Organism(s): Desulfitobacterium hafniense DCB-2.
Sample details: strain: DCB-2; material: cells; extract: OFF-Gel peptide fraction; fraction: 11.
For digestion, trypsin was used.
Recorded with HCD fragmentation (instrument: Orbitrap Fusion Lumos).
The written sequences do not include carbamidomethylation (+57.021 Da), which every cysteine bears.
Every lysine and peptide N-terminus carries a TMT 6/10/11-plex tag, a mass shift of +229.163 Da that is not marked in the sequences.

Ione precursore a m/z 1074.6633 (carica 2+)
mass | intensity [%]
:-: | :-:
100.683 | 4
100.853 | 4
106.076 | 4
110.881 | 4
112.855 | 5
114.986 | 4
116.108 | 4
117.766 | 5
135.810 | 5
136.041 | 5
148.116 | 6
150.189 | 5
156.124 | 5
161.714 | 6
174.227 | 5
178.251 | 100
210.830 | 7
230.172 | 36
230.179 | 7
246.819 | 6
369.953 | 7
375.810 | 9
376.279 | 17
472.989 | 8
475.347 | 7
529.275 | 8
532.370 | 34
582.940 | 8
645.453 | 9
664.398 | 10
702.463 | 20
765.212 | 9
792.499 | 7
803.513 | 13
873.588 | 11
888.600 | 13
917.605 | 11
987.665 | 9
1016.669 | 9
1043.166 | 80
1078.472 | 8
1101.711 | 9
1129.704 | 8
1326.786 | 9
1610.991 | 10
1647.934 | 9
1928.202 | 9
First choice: KDTIVNM[+15.9949]GGLLGVK [very high]
Mods: oxidation on M7
Calculated mass: 2147.2956 Da
Error: +7.6 ppm
Share of listed intensity explained: 28%
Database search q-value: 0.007
Source protein: Tryptophanase (tnaA, Q24Q61)
Taxon: Desulfitobacterium hafniense
Observed mass: 2147.312 Da
Peak identities: tag ion = 230.17; y3 = 532.37; b2 = 702.46; y1 = 376.28; b3 = 803.51; b9-CH4SO = 1326.79; a6 = 1101.71; y4 = 645.45; b6 = 1129.70; y2 = 475.35